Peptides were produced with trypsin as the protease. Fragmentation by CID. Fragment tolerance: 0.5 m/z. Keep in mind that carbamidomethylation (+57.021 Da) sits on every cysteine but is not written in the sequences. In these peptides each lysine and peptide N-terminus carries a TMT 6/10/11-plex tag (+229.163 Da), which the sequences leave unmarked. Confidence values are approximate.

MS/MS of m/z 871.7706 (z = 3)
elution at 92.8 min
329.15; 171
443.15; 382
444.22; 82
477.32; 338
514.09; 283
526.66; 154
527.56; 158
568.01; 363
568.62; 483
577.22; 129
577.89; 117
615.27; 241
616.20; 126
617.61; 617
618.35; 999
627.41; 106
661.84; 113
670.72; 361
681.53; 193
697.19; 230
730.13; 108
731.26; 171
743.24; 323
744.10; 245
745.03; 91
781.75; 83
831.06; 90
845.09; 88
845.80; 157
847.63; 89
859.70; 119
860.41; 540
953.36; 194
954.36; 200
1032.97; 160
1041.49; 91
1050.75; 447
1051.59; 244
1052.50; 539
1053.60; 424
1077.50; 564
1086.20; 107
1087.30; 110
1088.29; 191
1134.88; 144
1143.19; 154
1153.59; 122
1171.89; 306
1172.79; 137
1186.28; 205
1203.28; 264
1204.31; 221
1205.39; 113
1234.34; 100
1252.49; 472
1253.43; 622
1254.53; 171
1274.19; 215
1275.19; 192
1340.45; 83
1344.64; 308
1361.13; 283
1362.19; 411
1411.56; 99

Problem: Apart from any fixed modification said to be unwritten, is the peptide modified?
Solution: No reportable modification.

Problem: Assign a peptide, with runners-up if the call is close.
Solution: ALSNQPIVTVSADDQDDTANGPR (confident, 99%)

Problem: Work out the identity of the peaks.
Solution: 329.15 y3+; 443.15 y4+; 444.22 y4+ M+1; 477.32 b7++; 514.09 y5+; 615.27 b4+ or y6+; 670.72 b11++; 681.53 y13++; 730.13 y7+; 743.24 b5+; 781.75 y15++; 831.06 y16++; 845.09 y8+; 953.36 b7+; 1041.49 b18-H2O++; 1050.75 b18++; 1052.50 b8+; 1053.60 b8+ M+1; 1086.20 b19++; 1088.29 y10+; 1143.19 b20++; 1153.59 b9+; 1171.89 b21++; 1203.28 y11+; 1204.31 y11+ M+1; 1252.49 b10+; 1274.19 y12+; 1275.19 y12+ M+1

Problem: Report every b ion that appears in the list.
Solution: b5, b7, b8, b9, b10, b11, b18, b19, b20 and b21.

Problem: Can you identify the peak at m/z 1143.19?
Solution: The peak at m/z 1143.19 is assigned to b20++, which represents the first 20 residues (ALSNQPIVTVSADDQDDTAN), charge 2+.